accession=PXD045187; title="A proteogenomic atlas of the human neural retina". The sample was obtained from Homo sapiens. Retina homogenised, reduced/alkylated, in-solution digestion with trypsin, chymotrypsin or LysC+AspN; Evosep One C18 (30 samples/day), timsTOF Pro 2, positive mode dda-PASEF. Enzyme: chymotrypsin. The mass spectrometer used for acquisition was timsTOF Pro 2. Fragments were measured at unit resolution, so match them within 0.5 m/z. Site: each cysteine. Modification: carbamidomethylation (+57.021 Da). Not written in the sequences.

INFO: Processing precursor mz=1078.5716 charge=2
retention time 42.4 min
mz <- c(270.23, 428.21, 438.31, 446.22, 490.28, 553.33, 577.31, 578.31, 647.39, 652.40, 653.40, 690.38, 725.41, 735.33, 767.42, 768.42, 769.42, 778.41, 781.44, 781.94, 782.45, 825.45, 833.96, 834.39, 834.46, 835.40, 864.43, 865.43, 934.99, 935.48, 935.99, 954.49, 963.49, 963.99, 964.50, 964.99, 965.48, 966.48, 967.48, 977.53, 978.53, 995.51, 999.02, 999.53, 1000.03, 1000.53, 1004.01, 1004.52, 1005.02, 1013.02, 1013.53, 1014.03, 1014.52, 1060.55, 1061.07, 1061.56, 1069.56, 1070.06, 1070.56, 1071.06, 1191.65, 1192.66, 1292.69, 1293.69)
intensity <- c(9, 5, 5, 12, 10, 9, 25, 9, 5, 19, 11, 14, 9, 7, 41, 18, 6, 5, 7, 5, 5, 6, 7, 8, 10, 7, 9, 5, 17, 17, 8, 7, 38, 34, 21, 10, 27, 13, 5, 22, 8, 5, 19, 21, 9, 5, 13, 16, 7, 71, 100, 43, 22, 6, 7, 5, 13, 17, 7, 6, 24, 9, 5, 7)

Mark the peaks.
490.28 [y5+] | 577.31 [y6+ +S] | 690.38 [y7+ +L] | 965.48 [y10+ +TSS] | 270.23 [b2+ +RI] | 438.31 [b4+ +PA] | 553.33 [b5+ +D] | 652.40 [b6+ +V] | 767.42 [b7+ +D] | 977.53 [b9+ +PL] | 1191.65 [b11+ +TI] | 833.96 [b16++] | 963.49 [b19++ +SDG] | 1013.53 [b20++ +V] | 864.43 [y9+ or b8+] | 1069.56 [precursor-H2O++] | 578.31 [y6+ 13C] | 653.40 [b6+ 13C] | 768.42 [b7+ 13C] | 966.48 [y10+ 13C] | 978.53 [b9+ 13C] | 1192.66 [b11+ 13C]

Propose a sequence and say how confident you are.
RIPADVDPLTITSSLSSDGVL
Reliability: 0.99

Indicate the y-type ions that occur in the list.
y5, y6, y7 and y10.

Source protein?
Alpha-crystallin B chain (CRYAB, P02511), residues 123 to 143.

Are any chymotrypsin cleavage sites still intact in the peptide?
Missed cleavages: 2; C-terminal to L9 and L15.